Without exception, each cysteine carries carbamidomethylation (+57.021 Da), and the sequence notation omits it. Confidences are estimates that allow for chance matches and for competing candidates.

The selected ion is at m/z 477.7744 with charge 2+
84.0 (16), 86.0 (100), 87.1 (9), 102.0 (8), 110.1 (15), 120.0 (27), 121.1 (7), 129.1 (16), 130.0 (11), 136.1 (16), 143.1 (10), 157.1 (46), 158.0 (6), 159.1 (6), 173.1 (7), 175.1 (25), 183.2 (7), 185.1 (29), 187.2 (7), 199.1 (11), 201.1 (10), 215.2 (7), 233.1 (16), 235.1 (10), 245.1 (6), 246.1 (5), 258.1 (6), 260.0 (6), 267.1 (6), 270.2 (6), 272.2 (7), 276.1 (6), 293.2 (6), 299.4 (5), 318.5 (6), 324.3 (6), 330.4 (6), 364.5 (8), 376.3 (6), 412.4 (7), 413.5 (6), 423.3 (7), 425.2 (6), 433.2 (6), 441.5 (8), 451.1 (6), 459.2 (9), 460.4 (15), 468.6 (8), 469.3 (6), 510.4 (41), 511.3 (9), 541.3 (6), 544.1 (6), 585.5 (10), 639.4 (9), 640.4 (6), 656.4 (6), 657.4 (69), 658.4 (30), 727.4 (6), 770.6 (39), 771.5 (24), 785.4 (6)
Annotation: imm(L/I) 86.0, y5 657.4, a2 or y1-H2O 157.1, y4 510.4, y6 770.6, y5 13C 658.4, b2 185.1, imm(F) 120.0, y1 175.1, y6 13C 771.5, y4 13C 511.3, y5-H2O 639.4, y3 423.3, y2-H2O 258.1, y2 276.1, a3 270.2
Possible identities:
1) ALIFSFTR [high]
Modifications: none
Molecular formula: C46H71N11O11
Calculated monoisotopic mass: 953.5335 Da
Bond coverage: 6 of 7
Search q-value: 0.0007
Taxon: Toxoplasma gondii
Order taken from the database: A1-L2

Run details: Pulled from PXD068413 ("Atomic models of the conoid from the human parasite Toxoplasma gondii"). The sample originates from Toxoplasma gondii. The proteins were cleaved with trypsin. What were the spectra measured on? Orbitrap Eclipse. MS2 resolution: low (0.5 m/z tolerance).